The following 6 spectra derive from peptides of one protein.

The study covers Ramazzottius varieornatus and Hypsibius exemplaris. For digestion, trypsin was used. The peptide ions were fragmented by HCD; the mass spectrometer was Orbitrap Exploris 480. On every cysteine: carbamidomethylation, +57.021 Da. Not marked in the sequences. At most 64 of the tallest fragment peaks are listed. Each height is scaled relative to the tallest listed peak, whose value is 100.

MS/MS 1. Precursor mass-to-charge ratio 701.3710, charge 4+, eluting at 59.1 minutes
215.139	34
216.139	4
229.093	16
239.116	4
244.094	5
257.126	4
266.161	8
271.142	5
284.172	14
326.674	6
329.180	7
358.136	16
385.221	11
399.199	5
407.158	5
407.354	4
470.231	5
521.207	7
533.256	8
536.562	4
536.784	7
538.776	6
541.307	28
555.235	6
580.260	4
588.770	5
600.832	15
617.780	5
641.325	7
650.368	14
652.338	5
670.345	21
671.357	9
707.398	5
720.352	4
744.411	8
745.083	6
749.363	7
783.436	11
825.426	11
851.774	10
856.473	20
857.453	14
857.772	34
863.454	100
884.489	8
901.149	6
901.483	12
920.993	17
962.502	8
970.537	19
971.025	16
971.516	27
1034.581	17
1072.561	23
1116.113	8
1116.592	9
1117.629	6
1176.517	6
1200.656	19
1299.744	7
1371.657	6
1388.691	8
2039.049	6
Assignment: TINNEYKVEGNQLVKTSTLEGVTHK
Posterior probability: 99%
Annotation: 215.139 -> b2; 229.093 -> int(NN); 239.116 -> int(TH); 244.094 -> int(NE); 266.161 -> y2-H2O; 284.172 -> y2; 326.674 -> y6-H2O 2+; 329.180 -> b3; 358.136 -> int(NNE); 385.221 -> y3; 407.158 -> int(NEY); 536.784 -> y10 2+; 541.307 -> y5; 555.235 -> b5-NH3; 600.832 -> y11 2+; 650.368 -> y12 2+; 652.338 -> y6-H2O; 670.345 -> y6; 744.411 -> y20 3+; 783.436 -> y7; 825.426 -> y22 3+; 856.473 -> y16 2+; 857.453 -> b15-NH3 2+; 863.454 -> y23 3+; 884.489 -> y8; 901.149 -> y24 3+; 901.483 -> y24 3+ isotope; 920.993 -> y17 2+; 962.502 -> b8; 970.537 -> y18 2+; 971.516 -> y9; 1034.581 -> y19 2+; 1072.561 -> y10; 1116.113 -> y20 2+; 1200.656 -> y11; 1299.744 -> y12

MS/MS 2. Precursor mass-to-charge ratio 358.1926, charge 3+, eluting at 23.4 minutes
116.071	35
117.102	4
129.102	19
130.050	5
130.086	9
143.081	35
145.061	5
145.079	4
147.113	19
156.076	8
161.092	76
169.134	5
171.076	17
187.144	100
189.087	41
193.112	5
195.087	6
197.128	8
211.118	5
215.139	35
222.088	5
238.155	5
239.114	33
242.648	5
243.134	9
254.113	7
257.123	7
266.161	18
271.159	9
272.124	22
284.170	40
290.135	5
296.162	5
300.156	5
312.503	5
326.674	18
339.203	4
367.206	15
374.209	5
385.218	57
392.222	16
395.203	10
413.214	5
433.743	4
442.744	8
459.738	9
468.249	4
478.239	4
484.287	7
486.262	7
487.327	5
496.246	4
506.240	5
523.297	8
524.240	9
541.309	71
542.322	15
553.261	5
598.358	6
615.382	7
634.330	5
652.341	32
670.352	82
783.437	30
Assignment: TSTLEGVTHK
Posterior probability: 99%
Annotation: 129.102 -> y1-H2O; 130.086 -> y1-NH3; 147.113 -> y1; 161.092 -> a2; 171.076 -> b2-H2O; 187.144 -> int(TL-CO); 189.087 -> b2; 193.112 -> y3 2+; 197.128 -> int(TL-H2O); 211.118 -> int(TH-CO); 215.139 -> int(TL); 239.114 -> int(TH); 242.648 -> y4 2+; 243.134 -> int(LE); 266.161 -> y2-H2O; 271.159 -> y5 2+; 272.124 -> b3-H2O; 284.170 -> y2; 290.135 -> b3; 300.156 -> int(LEG); 326.674 -> y6-H2O 2+; 367.206 -> y3-H2O; 385.218 -> y3; 392.222 -> y7 2+; 395.203 -> int(GVTH); 433.743 -> y8-H2O 2+; 442.744 -> y8 2+; 484.287 -> y4; 486.262 -> y9 2+; 523.297 -> y5-H2O; 541.309 -> y5; 652.341 -> y6-H2O; 670.352 -> y6; 783.437 -> y7

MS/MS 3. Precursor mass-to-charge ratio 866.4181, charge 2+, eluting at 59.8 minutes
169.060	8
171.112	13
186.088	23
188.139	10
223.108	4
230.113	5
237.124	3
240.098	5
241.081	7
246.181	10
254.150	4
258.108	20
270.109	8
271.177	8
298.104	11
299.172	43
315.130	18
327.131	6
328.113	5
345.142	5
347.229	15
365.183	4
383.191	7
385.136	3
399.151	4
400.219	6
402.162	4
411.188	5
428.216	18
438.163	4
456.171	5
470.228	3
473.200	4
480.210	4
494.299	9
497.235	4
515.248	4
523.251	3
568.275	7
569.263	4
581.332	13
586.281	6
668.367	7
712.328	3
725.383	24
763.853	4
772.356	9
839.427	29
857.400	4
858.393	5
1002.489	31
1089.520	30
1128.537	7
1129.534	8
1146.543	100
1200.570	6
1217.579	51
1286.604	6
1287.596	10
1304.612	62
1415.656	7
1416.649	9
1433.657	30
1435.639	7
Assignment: LGQESAGSYNGSSFTVK
Posterior probability: 90%
Annotation: 171.112 -> b2; 186.088 -> int(GQ); 230.113 -> int(QE-CO); 240.098 -> int(QE-H2O); 246.181 -> y2; 258.108 -> int(QE); 271.177 -> a3; 299.172 -> b3; 315.130 -> int(GQE); 327.131 -> int(QES-H2O); 345.142 -> int(QES); 347.229 -> y3; 400.219 -> a4; 402.162 -> int(GQES); 411.188 -> b4-NH3; 428.216 -> b4; 494.299 -> y4; 497.235 -> b5-H2O; 515.248 -> b5; 568.275 -> b6-H2O; 569.263 -> b6-NH3; 581.332 -> y5; 586.281 -> b6; 668.367 -> y6; 712.328 -> b8-H2O; 725.383 -> y7; 772.356 -> y15-H2O 2+; 839.427 -> y8; 857.400 -> prec-H2O 2+; 1002.489 -> y9; 1089.520 -> y10; 1128.537 -> y11-H2O; 1129.534 -> y11-H2O isotope; 1146.543 -> y11; 1217.579 -> y12; 1286.604 -> y13-H2O; 1287.596 -> y13-NH3; 1304.612 -> y13; 1415.656 -> y14-H2O; 1416.649 -> y14-H2O isotope; 1433.657 -> y14

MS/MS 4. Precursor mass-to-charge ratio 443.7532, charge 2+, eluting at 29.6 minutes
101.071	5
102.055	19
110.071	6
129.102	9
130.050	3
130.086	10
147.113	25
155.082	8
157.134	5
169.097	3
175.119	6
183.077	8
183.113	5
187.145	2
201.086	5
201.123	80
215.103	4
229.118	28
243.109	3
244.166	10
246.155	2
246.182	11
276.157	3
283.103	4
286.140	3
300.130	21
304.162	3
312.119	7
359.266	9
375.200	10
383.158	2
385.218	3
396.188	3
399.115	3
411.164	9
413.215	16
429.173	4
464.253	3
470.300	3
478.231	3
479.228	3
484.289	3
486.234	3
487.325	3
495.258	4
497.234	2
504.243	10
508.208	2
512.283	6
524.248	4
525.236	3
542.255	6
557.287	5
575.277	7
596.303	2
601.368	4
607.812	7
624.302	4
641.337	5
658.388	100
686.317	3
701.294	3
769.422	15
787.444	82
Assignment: VEGNQLVK
Posterior probability: 99%
Annotation: 101.071 -> imm(Q); 102.055 -> imm(E); 129.102 -> y1-H2O; 130.086 -> y1-NH3; 147.113 -> y1; 201.123 -> a2; 229.118 -> b2; 243.109 -> int(NQ); 244.166 -> y4 2+; 246.182 -> y2; 286.140 -> b3; 300.130 -> int(GNQ); 359.266 -> y3; 383.158 -> b4-NH3; 385.218 -> y7-H2O 2+; 413.215 -> int(GNQL); 429.173 -> int(EGNQ); 470.300 -> y4-NH3; 487.325 -> y4; 601.368 -> y5; 624.302 -> b6-NH3; 658.388 -> y6; 769.422 -> y7-H2O

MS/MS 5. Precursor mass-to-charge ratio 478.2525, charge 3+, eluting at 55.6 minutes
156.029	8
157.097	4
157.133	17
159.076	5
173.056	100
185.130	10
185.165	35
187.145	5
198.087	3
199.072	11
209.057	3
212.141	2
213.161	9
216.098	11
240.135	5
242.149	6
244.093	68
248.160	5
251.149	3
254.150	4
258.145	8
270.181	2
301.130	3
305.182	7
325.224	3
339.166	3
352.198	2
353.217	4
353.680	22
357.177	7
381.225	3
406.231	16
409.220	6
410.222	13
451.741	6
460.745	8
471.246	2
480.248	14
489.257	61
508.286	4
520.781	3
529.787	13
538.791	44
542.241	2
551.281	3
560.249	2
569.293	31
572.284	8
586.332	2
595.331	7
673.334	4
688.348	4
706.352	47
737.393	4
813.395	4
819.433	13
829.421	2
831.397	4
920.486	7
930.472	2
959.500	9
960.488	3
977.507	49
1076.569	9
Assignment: DGALVGTIHYTGTK
Posterior probability: 99%
Annotation: 157.097 -> int(VG); 157.133 -> int(AL-CO); 159.076 -> int(GT); 173.056 -> b2; 185.130 -> int(AL); 185.165 -> int(LV-CO); 213.161 -> int(LV); 216.098 -> a3; 240.135 -> int(VGT-H2O); 242.149 -> int(GAL); 244.093 -> b3; 248.160 -> y2; 251.149 -> int(IH); 258.145 -> int(VGT); 270.181 -> int(LVG); 301.130 -> int(HY); 305.182 -> y3; 339.166 -> b4-H2O; 352.198 -> int(TIH); 353.680 -> y6 2+; 357.177 -> b4; 406.231 -> y4; 409.220 -> int(GTIH); 410.222 -> y7 2+; 451.741 -> y8-H2O 2+; 460.745 -> y8 2+; 480.248 -> y9-H2O 2+; 489.257 -> y9 2+; 529.787 -> y10-H2O 2+; 538.791 -> y10 2+; 551.281 -> y5-H2O; 569.293 -> y5; 586.332 -> y11-H2O 2+; 595.331 -> y11 2+; 688.348 -> y6-H2O; 706.352 -> y6; 819.433 -> y7; 920.486 -> y8; 959.500 -> y9-H2O; 960.488 -> y9-NH3; 977.507 -> y9; 1076.569 -> y10

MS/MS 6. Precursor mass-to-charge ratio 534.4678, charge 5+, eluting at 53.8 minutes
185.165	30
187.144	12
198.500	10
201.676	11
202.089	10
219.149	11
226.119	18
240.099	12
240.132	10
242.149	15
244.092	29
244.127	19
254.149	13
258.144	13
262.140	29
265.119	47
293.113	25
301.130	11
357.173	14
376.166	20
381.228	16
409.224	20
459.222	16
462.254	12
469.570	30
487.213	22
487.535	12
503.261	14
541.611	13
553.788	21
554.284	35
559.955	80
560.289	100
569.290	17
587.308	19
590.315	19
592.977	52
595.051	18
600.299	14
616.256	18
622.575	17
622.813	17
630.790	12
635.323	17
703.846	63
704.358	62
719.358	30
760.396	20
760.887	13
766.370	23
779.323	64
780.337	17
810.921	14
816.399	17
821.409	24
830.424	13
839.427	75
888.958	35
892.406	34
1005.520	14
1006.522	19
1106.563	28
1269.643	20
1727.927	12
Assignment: YEDKDGALVGTIHYTGTKEQSLDK
Posterior probability: 99%
Annotation: 242.149 -> int(GAL); 244.092 -> int(DGA); 244.127 -> y2-H2O; 258.144 -> int(KE); 262.140 -> y2; 265.119 -> a2; 293.113 -> b2; 301.130 -> int(HY); 462.254 -> y4; 469.570 -> y12 3+; 503.261 -> y9 2+; 553.788 -> y10 2+; 559.955 -> y15 3+; 560.289 -> y15 3+ isotope; 590.315 -> y5; 592.977 -> y16 3+; 622.813 -> b12-H2O 2+; 635.323 -> y11 2+; 703.846 -> y12 2+; 719.358 -> y6; 760.396 -> y13 2+; 779.323 -> b7; 810.921 -> y14 2+; 830.424 -> y7-NH3; 839.427 -> y15 2+; 888.958 -> y16 2+; 892.406 -> b8; 1005.520 -> y9; 1106.563 -> y10; 1269.643 -> y11

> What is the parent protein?
SAHS8 (RvY_02430-1, A0A1D1UJQ1, Ramazzottius varieornatus).

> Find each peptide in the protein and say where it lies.
LGQESAGSYNGSSFTVK (101-117), YEDKDGALVGTIHYTGTKEQSLDK (118-141), DGALVGTIHYTGTK (122-135), TINNEYKVEGNQLVKTSTLEGVTHK (142-166), VEGNQLVK (149-156), TSTLEGVTHK (157-166).

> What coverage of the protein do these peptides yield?
They account for 66 of the protein's 173 residues (38%).